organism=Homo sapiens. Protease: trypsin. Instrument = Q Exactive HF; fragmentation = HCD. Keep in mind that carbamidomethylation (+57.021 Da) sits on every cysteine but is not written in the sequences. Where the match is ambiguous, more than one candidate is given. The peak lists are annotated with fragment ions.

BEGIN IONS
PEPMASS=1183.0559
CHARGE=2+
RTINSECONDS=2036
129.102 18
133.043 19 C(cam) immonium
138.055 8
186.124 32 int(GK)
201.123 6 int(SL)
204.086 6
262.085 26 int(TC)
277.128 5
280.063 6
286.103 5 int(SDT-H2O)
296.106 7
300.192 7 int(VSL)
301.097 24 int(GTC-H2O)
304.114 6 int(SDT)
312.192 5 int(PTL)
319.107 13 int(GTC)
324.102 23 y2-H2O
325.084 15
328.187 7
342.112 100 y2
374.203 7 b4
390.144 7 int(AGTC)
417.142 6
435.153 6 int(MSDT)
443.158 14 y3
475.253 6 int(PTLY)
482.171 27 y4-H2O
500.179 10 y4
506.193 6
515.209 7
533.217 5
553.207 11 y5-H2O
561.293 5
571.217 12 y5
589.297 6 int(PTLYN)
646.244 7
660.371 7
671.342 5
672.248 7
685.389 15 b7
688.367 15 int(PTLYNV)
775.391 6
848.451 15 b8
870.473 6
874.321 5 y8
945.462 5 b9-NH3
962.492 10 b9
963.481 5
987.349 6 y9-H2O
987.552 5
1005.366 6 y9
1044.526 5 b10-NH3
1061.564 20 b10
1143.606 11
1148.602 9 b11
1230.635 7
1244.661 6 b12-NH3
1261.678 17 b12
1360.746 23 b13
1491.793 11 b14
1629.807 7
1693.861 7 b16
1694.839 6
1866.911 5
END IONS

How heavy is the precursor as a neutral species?
Taking the proton mass 1.00728 off the m/z and then multiplying by 2 gives 2364.097 Da.

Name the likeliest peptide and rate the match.
STGKPTLYNVSLVMSDTAGTCY
Confidence: almost certain
Also possible: none

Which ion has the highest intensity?
At m/z 342.112 the ion is y2, which denotes the last 2 residues (CY), charge 1+.